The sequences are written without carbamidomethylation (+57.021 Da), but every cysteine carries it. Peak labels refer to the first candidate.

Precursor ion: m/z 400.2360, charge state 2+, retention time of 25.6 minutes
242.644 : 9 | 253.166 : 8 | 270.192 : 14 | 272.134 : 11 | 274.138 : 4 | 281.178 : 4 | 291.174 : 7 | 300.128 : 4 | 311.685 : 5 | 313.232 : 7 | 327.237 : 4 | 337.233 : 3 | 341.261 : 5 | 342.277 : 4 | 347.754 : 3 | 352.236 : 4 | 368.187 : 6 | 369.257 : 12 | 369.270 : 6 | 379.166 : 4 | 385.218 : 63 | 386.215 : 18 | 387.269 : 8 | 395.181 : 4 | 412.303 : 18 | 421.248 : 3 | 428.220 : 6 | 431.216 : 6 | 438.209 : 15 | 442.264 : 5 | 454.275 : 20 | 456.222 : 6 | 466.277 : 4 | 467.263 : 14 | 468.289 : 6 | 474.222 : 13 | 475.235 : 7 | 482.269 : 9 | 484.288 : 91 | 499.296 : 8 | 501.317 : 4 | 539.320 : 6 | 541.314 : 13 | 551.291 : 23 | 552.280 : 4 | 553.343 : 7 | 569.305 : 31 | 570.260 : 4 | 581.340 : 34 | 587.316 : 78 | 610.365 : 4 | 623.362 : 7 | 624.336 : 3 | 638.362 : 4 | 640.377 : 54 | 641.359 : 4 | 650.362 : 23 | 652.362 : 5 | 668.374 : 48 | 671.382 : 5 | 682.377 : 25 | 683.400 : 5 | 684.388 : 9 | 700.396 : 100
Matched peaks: 431.216 (y4); 587.316 (y5); 700.396 (y6); 369.257 (b3); 484.288 (b4); 242.644 (b4^2); 581.340 (b5); 291.174 (b5^2); 668.374 (b6); 569.305 (y5-18); 682.377 (y6-18); 352.236 (b3-17); 466.277 (b4-18); 467.263 (b4-17); 650.362 (b6-18); 341.261 (a3); 553.343 (a5); 640.377 (a6); 270.192 (internal LR); 272.134 (internal RD); 385.218 (internal LRD); 456.222 (internal RDPS); 482.269 (internal LRDP)
Sequence: VLRDPSL (0.99)
Calculated mass: 798.4600 Da
Mass error: -3.1 ppm
Explained intensity: 69%
Bond coverage: 6 of 6
Precursor neutral mass: 798.457 Da
Termini: one end was not made by the enzyme
Residues whose order the peaks leave open: none

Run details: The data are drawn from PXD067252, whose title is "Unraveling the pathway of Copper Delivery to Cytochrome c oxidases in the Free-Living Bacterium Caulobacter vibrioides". Sample: Caulobacter vibrioides NA1000. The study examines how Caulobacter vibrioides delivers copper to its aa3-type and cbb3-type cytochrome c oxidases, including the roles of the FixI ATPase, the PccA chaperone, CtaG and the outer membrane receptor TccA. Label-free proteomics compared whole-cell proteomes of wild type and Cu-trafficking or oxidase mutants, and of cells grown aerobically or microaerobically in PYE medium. The sample: strain: NA1000; material: whole cells. The peptides come from proteins digested with trypsin. Analysis was carried out on timsTOF Pro.